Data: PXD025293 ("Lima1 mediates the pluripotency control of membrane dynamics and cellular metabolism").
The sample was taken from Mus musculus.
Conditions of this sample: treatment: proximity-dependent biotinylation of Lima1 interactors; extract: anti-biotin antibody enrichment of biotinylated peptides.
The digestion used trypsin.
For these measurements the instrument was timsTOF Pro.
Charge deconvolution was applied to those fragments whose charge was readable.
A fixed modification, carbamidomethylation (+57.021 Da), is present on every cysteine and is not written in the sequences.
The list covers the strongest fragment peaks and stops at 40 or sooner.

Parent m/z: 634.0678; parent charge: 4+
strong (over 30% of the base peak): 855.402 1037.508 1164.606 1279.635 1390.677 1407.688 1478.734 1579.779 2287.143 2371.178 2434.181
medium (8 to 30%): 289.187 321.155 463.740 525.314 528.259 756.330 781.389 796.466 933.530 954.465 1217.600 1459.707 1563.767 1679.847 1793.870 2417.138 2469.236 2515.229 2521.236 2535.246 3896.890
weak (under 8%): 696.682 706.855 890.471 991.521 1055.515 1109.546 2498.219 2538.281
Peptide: VM[Oxidation]VTHGVDVTAQDSSGHSALHVAAK
Assignment confidence: firm
Molecular formula: C106H173N33O37S
Monoisotopic mass: 2532.2391 Da
Share of listed intensity explained: 79%
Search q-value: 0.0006
Protein match: Ankycorbin (Rai14, Q9EP71)
Position in protein: 71-95
Observed mass: 2532.242 Da
Identified fragments:
289.187 → y(3)
525.314 → y(5)
796.466 → y(8)
933.530 → y(9)
1164.606 → y(12)
1279.635 → y(13)
1407.688 → y(14)
1478.734 → y(15)
1579.779 → y(16)
1793.870 → y(18)
2287.143 → y(23)
2434.181 → y(24)
1217.600 → y(24)²⁺
321.155 → b(6)²⁺
855.402 → b(8)
954.465 → b(9)
1055.515 → b(10)
528.259 → b(10)²⁺
1390.677 → y(14)-NH3
781.389 → y(16)-H2O²⁺
2417.138 → y(24)-NH3
890.471 → b(9)-CH4SO
991.521 → b(10)-CH4SO
1037.508 → b(10)-H2O